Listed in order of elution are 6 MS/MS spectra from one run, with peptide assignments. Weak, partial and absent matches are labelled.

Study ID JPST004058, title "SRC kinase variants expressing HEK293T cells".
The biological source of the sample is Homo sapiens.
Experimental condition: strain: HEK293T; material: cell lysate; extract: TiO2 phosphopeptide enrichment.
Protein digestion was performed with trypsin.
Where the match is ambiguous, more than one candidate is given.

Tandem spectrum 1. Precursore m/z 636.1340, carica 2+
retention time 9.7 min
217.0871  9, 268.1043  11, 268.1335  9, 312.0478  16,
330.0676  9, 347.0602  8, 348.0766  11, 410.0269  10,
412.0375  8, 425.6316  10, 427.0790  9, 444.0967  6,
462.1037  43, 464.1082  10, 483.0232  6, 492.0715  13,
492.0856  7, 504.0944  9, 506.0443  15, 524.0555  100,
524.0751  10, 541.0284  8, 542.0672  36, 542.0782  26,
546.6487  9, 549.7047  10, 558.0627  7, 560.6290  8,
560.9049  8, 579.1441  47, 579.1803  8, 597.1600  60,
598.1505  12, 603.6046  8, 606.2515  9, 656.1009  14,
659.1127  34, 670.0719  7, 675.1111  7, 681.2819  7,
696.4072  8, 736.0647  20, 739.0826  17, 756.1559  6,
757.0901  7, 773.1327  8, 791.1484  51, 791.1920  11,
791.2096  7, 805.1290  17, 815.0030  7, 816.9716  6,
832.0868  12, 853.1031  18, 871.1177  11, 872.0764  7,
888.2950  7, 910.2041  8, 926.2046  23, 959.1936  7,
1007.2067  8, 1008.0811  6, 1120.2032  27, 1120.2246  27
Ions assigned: none
Likeliest peptide: not identified

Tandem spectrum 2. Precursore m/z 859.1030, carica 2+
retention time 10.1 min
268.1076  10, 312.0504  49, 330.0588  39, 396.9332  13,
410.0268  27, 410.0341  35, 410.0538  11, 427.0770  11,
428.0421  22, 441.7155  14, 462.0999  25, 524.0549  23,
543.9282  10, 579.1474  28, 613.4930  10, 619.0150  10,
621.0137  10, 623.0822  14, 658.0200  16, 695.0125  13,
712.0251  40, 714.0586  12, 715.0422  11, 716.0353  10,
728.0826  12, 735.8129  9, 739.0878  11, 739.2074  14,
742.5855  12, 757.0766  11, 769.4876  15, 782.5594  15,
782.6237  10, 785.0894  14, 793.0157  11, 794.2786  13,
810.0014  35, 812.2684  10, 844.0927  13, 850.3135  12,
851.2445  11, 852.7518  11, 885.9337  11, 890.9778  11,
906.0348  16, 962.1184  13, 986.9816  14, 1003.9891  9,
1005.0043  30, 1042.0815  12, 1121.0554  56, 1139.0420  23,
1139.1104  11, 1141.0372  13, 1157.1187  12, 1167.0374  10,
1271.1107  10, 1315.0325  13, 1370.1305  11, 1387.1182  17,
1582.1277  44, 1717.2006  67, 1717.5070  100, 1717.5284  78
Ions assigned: none
Likeliest peptide: no reliable match

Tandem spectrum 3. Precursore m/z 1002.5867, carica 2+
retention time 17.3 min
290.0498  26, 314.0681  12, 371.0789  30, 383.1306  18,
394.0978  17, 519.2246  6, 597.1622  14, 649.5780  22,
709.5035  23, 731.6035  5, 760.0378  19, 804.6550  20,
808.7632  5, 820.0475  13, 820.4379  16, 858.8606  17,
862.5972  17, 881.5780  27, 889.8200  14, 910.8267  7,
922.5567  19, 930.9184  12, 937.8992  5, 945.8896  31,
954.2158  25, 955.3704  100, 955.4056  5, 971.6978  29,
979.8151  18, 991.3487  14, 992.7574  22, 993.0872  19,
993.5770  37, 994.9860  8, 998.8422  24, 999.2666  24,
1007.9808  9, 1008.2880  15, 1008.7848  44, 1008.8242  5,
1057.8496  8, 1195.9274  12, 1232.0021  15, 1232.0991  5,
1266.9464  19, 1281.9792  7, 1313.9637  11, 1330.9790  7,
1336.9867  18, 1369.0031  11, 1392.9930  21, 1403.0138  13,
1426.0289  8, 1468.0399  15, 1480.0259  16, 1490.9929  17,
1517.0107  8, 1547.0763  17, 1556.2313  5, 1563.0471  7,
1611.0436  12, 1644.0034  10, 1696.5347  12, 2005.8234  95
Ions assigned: none
Likeliest peptide: no confident match

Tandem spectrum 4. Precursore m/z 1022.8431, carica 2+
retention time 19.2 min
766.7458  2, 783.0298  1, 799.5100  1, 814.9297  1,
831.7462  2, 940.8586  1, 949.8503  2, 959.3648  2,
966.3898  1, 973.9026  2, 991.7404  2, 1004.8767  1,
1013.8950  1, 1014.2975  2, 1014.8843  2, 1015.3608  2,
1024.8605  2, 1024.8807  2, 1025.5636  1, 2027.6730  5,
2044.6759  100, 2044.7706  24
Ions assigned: none
Likeliest peptide: no reliable match

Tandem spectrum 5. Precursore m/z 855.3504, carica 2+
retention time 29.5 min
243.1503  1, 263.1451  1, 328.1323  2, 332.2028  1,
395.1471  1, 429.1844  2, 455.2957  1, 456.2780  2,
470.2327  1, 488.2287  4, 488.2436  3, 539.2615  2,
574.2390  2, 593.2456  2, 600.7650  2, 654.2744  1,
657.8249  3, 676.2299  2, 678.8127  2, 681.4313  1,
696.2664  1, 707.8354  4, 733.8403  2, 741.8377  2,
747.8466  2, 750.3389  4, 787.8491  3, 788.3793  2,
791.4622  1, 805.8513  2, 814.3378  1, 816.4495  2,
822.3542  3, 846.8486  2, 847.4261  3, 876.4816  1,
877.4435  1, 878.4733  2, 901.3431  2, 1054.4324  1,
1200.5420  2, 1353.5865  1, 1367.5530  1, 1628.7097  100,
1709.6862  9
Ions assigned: none
Likeliest peptide: not identified

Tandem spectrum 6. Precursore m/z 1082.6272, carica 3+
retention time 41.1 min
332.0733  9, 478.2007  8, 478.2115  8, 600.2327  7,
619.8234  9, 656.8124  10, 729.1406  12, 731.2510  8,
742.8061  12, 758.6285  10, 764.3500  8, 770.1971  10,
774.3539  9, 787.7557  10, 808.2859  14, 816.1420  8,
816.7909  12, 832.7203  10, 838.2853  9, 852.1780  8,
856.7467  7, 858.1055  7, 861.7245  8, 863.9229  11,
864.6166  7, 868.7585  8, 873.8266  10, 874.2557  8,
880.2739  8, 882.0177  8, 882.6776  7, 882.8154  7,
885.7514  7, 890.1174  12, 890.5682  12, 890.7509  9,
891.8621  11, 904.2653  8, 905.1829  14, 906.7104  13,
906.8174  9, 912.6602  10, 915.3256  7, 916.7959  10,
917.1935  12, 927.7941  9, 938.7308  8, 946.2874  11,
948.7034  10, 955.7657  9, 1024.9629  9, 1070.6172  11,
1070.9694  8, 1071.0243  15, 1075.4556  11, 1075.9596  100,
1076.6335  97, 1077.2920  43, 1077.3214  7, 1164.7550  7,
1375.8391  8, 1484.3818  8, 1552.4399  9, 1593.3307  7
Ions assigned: none
Likeliest peptide: no reliable match